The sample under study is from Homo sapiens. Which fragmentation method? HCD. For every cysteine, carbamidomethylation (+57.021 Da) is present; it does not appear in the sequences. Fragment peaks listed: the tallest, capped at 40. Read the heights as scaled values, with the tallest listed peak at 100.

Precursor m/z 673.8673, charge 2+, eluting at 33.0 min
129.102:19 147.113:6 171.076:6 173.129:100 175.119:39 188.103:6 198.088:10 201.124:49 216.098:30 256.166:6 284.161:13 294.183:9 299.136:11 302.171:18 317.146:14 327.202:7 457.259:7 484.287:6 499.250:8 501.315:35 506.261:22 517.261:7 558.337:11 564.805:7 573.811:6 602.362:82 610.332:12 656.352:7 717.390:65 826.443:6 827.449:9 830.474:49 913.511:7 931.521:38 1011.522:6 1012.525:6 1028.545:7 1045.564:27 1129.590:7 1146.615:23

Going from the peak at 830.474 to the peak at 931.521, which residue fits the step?
Observed difference: 101.047. Matching residue: threonine (T). Residue mass: 101.048.

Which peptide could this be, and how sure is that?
{"SLTNTLDTPTKR": 0.99}

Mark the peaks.
175.119 y(1), 501.315 y(4), 602.362 y(5), 717.390 y(6), 830.474 y(7), 931.521 y(8), 1045.564 y(9), 1146.615 y(10), 573.811 y(10)^2+, 201.124 b(2), 302.171 b(3), 517.261 b(5), 484.287 y(4)-NH3, 913.511 y(8)-H2O, 457.259 y(8)-H2O^2+, 1028.545 y(9)-NH3, 1129.590 y(10)-NH3, 564.805 y(10)-H2O^2+, 284.161 b(3)-H2O, 499.250 b(5)-H2O, 173.129 a(2), 188.103 int. TN-CO, 198.088 int. TN-H2O, 216.098 int. TN, 299.136 int. TNT-H2O, 317.146 int. TNT, 327.202 int. PTK

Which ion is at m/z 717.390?
m/z 717.390, ion y(6), the last 6 residues (DTPTKR), charge 1+.